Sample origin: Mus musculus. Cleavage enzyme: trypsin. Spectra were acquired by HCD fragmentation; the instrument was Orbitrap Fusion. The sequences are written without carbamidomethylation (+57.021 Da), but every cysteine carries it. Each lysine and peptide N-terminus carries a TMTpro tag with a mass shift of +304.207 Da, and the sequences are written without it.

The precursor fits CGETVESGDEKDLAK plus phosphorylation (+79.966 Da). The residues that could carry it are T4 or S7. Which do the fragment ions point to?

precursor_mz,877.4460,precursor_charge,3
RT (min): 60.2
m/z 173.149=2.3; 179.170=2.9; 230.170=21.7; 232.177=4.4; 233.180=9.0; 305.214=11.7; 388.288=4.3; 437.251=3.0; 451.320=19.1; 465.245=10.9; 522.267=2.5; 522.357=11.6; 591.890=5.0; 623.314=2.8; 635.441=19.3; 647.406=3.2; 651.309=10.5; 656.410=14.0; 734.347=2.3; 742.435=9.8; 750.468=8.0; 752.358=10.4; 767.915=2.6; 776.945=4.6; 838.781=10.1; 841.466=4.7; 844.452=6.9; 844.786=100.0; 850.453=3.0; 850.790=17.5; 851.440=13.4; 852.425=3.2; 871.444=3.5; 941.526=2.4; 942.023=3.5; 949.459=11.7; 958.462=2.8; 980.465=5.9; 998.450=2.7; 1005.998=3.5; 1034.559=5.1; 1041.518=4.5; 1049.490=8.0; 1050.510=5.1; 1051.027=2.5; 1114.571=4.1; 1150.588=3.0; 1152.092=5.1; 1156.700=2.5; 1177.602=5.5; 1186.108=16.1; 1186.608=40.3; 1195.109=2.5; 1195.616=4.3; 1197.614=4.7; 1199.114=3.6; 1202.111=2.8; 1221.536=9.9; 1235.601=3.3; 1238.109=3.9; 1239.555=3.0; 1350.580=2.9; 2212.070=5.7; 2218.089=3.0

Result: site S7, CGETVES(ph)GDEKDLAK. The ions b4 at 752.358 and b6 at 980.465 fit S7 and not T4.

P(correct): 0.99
Annotation: 451.32 -> y1 | 522.36 -> y2 | 635.44 -> y3 | 750.47 -> y4 | 591.89 -> y5++ | 656.41 -> y6++ | 742.44 -> y8++ | 465.25 -> b1 | 522.27 -> b2 | 651.31 -> b3 | 752.36 -> b4 | 980.47 -> b6 | 998.45 -> b12++ | 647.41 -> y6-H2O++ | 776.95 -> y9-H3PO4++ | 841.47 -> y10-H3PO4++ | 941.53 -> y12-H3PO4++ | 1034.56 -> y14-H3PO4++ | 734.35 -> b4-H2O | 1049.49 -> b7-H3PO4 | 1221.54 -> b9-H3PO4 | 1350.58 -> b10-H3PO4 | 949.46 -> b12-H3PO4++ | 1006.00 -> b13-H3PO4++ | 1041.52 -> b14-H3PO4++ | 437.25 -> a1 | 623.31 -> a3 | 844.79 -> parent-H3PO4+++ | 871.44 -> parent-H2O+++ | 305.21 -> whole tag | 942.02 -> y12-H3PO4++ isotope